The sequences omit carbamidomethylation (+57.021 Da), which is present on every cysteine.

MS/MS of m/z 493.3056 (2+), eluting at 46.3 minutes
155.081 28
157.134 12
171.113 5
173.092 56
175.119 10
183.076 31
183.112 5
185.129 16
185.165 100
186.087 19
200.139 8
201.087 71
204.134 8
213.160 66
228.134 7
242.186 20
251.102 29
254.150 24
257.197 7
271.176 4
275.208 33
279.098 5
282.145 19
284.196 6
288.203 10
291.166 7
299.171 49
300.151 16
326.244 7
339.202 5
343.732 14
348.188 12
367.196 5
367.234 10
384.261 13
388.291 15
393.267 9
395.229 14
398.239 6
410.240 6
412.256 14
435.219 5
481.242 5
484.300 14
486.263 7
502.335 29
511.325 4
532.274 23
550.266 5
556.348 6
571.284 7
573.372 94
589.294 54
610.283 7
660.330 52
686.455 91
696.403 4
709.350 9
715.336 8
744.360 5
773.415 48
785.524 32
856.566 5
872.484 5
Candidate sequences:
1. EAVLANLKK - confident, 99%
Molecular formula: C44H80N12O13 | Precursor mass error: -0.1 ppm | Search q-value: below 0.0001 | From protein: Iron-sulfur cluster carrier protein (SPO1803, Q5LSG5) | Order not shown by the fragments: none
Peak annotations: 275.21 [y2]; 388.29 [y3]; 502.34 [y4]; 573.37 [y5]; 686.46 [y6]; 343.73 [y6++]; 785.52 [y7]; 393.27 [y7++]; 856.57 [y8]; 201.09 [b2]; 257.20 [y2-H2O]; 556.35 [y5-NH3]; 183.08 [b2-H2O]; 282.15 [b3-H2O]; 395.23 [b4-H2O]; 173.09 [a2]; 484.30 [parent-H2O++]; 157.13 [LA-CO internal]; 171.11 [AV internal]; 185.13 [LA internal]; 186.09 [AN internal]; 200.14 [NL-CO internal]; 228.13 [NL internal]; 242.19 [LK internal]; 284.20 [AVL internal]; 299.17 [LAN internal]; 398.24 [VLAN internal]; 412.26 [LANL internal]
Likely also present: IVIAGPSGSGK (2+, m/z 493.29): 204.13 [y2]; 213.16 [b2]; 291.17 [y3]; 326.24 [b3]; 348.19 [y4]; 435.22 [y5]; 532.27 [y6]; 589.29 [y7]; 660.33 [y8]; 773.42 [y9]; 872.48 [y10]

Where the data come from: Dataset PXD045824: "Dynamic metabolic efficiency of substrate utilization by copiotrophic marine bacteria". The study's record names Alteromonas macleodii and Ruegeria pomeroyi DSS-3. Digestion was done with trypsin. Measured on Orbitrap Fusion.